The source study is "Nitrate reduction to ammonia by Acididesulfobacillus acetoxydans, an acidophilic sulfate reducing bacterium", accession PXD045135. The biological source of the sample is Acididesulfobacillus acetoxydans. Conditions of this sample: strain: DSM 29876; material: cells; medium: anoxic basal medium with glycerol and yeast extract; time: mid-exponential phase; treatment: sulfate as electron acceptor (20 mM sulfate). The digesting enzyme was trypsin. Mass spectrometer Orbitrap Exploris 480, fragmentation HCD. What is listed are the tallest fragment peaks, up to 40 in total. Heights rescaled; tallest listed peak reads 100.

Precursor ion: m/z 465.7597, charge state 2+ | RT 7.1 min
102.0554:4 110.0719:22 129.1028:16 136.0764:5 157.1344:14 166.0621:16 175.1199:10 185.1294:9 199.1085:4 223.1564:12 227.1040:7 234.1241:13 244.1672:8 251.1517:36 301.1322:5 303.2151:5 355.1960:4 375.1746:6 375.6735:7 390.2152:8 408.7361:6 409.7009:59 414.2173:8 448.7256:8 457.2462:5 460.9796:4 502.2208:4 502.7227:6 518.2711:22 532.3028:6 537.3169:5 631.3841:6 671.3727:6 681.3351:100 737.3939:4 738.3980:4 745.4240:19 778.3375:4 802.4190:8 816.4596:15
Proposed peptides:
* KMADLQPK 0.90
Calculated mass: 929.5004 Da; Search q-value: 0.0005; Protein match: Membrane insertase OXA1/ALB3/YidC (DEACI_0448, A0A8S0W6G3); Protein's organism: Acididesulfobacillus acetoxydans; Residues the ladder does not order: A3-Q6, P7-K8
Fragment assignments: y1-H2O (129.1028); y2 (244.1672); y3-NH3 (355.1960); prec-NH3 2+ (457.2462); y6 (671.3727); y7 (802.4190)